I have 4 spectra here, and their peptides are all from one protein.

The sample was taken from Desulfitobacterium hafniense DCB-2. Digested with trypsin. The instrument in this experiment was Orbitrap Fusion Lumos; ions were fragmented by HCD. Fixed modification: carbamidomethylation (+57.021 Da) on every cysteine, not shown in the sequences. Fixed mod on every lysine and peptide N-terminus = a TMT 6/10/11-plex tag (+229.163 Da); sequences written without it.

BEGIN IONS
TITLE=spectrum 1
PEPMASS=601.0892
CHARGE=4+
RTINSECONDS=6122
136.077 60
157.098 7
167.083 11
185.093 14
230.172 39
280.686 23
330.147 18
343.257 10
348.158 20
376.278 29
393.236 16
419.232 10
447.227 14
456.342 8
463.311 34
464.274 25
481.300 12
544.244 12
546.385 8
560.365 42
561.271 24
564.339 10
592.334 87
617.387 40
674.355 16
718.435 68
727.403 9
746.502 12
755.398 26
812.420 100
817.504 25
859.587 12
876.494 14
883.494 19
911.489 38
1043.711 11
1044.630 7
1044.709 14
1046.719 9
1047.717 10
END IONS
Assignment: YAQYGVPSYVNIVTGPSK
Reliability: very high
Runners-up: nothing close
Peaks accounted for: Imm-Y 136.077, internal GV 157.098, internal PS-H2O 167.083, internal PS 185.093, whole tag 230.172, y(3)++ 280.686, internal PSY-H2O 330.147, internal PSY 348.158, y(1)+ 376.278, b(1)+ 393.236, internal VPSY 447.227, y(2)+ 463.311, b(2)+ 464.274, y(3)+ 560.365, internal PSYVN 561.271, a(3)+ 564.339, b(3)+ 592.334, y(4)+ 617.387, internal PSYVNI 674.355, y(5)+ 718.435, a(4)+ 727.403, b(4)+ 755.398, b(5)+ 812.420, y(6)+ 817.504, a(6)+ 883.494, b(6)+ 911.489, y(8)+ 1044.630

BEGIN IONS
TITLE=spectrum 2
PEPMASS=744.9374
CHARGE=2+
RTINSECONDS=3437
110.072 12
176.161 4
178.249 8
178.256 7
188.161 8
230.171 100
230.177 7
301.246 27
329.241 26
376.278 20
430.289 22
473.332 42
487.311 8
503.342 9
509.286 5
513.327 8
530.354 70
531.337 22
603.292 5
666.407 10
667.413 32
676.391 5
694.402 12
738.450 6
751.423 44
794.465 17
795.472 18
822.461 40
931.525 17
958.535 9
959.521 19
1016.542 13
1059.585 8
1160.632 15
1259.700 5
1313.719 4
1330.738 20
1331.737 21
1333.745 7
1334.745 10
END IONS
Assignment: VTTYGAHGPK
Reliability: very high
Runners-up: nothing close
Peaks accounted for: Imm-H 110.072, whole tag 230.171, a(1)+ 301.246, b(1)+ 329.241, y(1)+ 376.278, b(2)+ 430.289, y(2)+ 473.332, a(3)+ 503.342, b(3)-H2O+ 513.327, y(3)+ 530.354, b(3)+ 531.337, a(4)+ 666.407, y(4)+ 667.413, b(4)-H2O+ 676.391, b(4)+ 694.402, y(5)+ 738.450, b(5)+ 751.423, a(6)+ 794.465, y(6)+ 795.472, b(6)+ 822.461, a(7)+ 931.525, y(7)+ 958.535, b(7)+ 959.521, b(8)+ 1016.542, y(8)+ 1059.585, y(9)+ 1160.632

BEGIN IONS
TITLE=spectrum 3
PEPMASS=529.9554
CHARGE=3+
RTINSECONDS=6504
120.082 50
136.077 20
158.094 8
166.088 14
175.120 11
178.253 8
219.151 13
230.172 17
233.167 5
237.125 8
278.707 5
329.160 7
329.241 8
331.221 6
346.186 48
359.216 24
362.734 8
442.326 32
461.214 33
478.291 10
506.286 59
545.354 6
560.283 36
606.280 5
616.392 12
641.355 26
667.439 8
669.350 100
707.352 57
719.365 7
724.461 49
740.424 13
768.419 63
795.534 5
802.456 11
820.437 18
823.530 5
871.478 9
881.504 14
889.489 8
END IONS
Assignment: EFYVIFVDNGR
Reliability: very high
Runners-up: nothing close
Peaks accounted for: Imm-F 120.082, Imm-Y 136.077, y(1)-NH3+ 158.094, y(1)+ 175.120, whole tag 230.172, y(3)-NH3+ 329.160, a(1)+ 331.221, y(3)+ 346.186, b(1)+ 359.216, y(4)+ 461.214, a(2)+ 478.291, b(2)+ 506.286, y(5)+ 560.283, a(3)+ 641.355, b(3)+ 669.350, y(6)+ 707.352, a(4)+ 740.424, b(4)+ 768.419, y(7)+ 820.437, b(5)+ 881.504

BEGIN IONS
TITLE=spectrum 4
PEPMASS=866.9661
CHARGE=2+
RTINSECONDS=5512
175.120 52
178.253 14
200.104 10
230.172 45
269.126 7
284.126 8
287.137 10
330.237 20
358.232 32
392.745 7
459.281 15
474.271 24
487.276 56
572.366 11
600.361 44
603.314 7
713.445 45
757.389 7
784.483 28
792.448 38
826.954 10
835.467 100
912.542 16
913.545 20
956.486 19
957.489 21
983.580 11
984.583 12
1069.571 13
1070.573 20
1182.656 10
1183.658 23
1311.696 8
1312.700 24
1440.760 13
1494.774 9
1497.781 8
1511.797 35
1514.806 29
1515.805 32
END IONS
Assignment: QELLAQAM[Oxidation]EAVER
Reliability: very high
Runners-up: nothing close
Peaks accounted for: y(1)+ 175.120, internal AQ 200.104, whole tag 230.172, y(2)-NH3+ 287.137, a(1)+ 330.237, b(1)+ 358.232, a(2)+ 459.281, y(4)+ 474.271, b(2)+ 487.276, a(3)+ 572.366, b(3)+ 600.361, y(5)+ 603.314, b(4)+ 713.445, y(7)-CH4SO+ 757.389, b(5)+ 784.483, b(6)+ 912.542, y(9)-CH4SO+ 956.486, y(9)-CH4SO+ M+1 957.489, b(7)+ 983.580, b(7)+ M+1 984.583, y(10)-CH4SO+ 1069.571, y(11)-CH4SO+ 1182.656, y(12)-CH4SO+ 1311.696

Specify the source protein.
4Fe-4S ferredoxin-type domain-containing protein (Dhaf_2910, B8FYL0).

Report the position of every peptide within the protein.
QELLAQAMEAVER (65-77), YAQYGVPSYVNIVTGPSK (257-274), VTTYGAHGPK (281-290), EFYVIFVDNGR (291-301).

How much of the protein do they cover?
Together they cover 52 out of 400 residues (13%).